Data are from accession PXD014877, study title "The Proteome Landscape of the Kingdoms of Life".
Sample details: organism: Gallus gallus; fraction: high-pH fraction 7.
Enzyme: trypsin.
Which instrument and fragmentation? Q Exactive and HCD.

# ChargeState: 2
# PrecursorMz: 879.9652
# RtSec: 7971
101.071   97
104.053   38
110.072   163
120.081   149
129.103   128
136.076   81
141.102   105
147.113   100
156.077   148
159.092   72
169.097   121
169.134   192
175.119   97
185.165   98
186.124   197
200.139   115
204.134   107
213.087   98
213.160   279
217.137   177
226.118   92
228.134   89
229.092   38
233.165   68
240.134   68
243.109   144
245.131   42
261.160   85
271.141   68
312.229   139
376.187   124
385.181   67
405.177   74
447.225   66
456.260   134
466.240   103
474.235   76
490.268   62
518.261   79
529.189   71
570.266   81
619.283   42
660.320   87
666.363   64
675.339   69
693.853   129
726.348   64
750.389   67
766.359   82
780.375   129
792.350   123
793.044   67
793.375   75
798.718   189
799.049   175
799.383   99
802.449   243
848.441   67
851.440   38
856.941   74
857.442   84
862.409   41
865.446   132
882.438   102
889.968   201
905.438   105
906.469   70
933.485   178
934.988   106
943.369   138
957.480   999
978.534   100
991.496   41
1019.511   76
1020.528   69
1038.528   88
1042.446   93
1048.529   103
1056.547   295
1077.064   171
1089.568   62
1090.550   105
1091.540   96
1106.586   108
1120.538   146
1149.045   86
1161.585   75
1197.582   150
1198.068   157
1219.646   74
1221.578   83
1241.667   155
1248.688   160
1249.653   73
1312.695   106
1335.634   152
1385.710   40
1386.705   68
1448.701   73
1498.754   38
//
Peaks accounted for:
imm(Q): 101.071
imm(F): 120.081
imm(W): 159.092
y1: 175.119
a2: 233.165
b2: 261.160
b3: 376.187
FDAA internal: 405.177
b4: 447.225
a5: 490.268
b5: 518.261
y4: 619.283
b7: 802.449
y7: 957.480
y8-18: 1038.528
y8: 1056.547
y9: 1241.667
y10: 1312.695
y12: 1498.754
Rank 1: IFDAAK[Carbamidomethyl]VPIQWEER, 0.90
Modifications: carbamidomethylation on K6 | Calculated monoisotopic mass: 1757.9101 Da | Mass error: +3.3 ppm | Matched intensity: 26% | Measured neutral mass: 1757.916 Da | Stretches of unproven order: I1-F2, P8-Q10, W11-E13